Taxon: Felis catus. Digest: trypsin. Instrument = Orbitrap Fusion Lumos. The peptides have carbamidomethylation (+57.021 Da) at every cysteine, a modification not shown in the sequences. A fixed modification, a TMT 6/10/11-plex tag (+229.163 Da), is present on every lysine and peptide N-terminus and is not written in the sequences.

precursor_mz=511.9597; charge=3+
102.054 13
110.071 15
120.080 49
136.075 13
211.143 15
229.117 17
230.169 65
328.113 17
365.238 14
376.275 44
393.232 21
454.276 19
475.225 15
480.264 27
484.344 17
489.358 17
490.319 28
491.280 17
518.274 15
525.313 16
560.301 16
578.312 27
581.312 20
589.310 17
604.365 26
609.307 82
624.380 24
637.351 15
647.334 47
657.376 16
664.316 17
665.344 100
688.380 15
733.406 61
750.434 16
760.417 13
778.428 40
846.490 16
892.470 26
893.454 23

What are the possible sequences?
FLNEIVAPVM[+15.9949]R - secure

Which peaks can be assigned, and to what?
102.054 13 E immonium
110.071 15 ?
120.080 49 F immonium
136.075 13 ?
211.143 15 ?
229.117 17 ?
230.169 65 tag ion
328.113 17 ?
365.238 14 ?
376.275 44 ?
393.232 21 ?
454.276 19 y4-CH4SO
475.225 15 ?
480.264 27 ?
484.344 17 ?
489.358 17 ?
490.319 28 b2
491.280 17 ?
518.274 15 y4
525.313 16 y5-CH4SO
560.301 16 ?
578.312 27 ?
581.312 20 ?
589.310 17 y5
604.365 26 b3
609.307 82 ?
624.380 24 y6-CH4SO
637.351 15 ?
647.334 47 ?
657.376 16 ?
664.316 17 ?
665.344 100 ?
688.380 15 y6
733.406 61 b4
750.434 16 ?
760.417 13 ?
778.428 40 ?
846.490 16 b5
892.470 26 ?
893.454 23 ?

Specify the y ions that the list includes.
y4, y5 and y6.

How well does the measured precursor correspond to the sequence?
A theoretical m/z of 511.9602 puts the error at -1.0 ppm.